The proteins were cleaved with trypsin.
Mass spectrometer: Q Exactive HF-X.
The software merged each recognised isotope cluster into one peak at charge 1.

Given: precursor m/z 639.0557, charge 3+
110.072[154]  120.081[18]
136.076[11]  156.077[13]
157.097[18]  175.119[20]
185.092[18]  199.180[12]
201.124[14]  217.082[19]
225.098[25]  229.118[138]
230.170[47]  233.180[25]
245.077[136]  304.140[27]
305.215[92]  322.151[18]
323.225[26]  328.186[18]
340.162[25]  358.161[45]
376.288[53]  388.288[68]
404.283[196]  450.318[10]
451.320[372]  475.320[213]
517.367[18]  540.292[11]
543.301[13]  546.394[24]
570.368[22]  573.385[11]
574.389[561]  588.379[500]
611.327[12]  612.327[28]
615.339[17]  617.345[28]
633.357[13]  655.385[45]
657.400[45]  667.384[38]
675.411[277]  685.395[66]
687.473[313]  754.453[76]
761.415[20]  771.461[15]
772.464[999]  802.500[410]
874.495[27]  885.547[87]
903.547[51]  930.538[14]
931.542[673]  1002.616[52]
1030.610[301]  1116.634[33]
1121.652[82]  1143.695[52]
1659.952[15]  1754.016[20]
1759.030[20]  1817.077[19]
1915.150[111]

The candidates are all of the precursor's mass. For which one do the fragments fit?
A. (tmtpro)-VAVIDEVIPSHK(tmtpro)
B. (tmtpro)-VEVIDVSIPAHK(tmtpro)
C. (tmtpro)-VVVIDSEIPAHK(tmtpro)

Option A, (tmtpro)-VAVIDEVIPSHK(tmtpro). Looking at matched b and y ions, we get 13 for A, 3 for B and 3 for C.

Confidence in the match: 0.99
What each peak is: 772.464 [y4], 931.542 [b6], 574.389 [b3], 588.379 [y2], 802.500 [b5], 451.320 [y1], 687.473 [b4], 1030.610 [b7], 675.411 [y3], 475.320 [b2], 404.283 [b1], 110.072 [immonium H], 229.118 [internal ID], 245.077 [internal DE], 1915.150 [precursor], 305.215 [cleaved tag], 885.547 [y5], 754.453 [y4-H2O], 376.288 [a1], 1143.695 [b8], 1002.616 [a7], 903.547 [a6], 358.161 [internal IDE], 657.400 [y3-H2O], 304.140 [internal PSH-H2O], 225.098 [internal SH], 546.394 [a3], 570.368 [y2-H2O], 217.082 [internal DE-CO], 322.151 [internal PSH], 185.092 [internal PS], 328.186 [internal VID], 157.097 [internal PS-CO], 201.124 [internal ID-CO]